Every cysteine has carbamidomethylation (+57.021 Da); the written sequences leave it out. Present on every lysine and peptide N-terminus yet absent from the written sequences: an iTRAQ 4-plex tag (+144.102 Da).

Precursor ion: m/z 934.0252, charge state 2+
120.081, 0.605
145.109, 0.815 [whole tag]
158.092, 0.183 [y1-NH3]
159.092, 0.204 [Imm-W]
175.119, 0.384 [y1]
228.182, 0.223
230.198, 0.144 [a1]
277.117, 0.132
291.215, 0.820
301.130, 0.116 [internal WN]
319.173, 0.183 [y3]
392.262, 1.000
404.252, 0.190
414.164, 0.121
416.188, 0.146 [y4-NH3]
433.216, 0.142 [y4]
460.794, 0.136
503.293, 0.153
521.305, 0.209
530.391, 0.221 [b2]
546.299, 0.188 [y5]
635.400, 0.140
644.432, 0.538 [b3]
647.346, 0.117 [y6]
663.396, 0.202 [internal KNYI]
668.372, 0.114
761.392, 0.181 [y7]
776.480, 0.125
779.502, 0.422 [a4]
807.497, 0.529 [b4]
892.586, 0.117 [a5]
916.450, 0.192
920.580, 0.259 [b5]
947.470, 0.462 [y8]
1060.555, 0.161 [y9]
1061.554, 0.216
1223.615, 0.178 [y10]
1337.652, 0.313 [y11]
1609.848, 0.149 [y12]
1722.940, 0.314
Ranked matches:
1. LKNYIWNTLNSGR: 99%
Modified residues: only the fixed ones
Theoretical neutral mass: 1866.0356 Da
Explained intensity: 58%
Protein's organism: Mus musculus
Observed mass: 1866.036 Da
Stretches of unproven order: S11-G12

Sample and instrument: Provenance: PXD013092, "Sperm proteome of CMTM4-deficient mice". Sample source (organism): Mus musculus. Experimental condition: material: sperm; itraq mix: Cmtm4 knockout and wild type. The proteins were cleaved with trypsin. Note that the instrument was Q Exactive.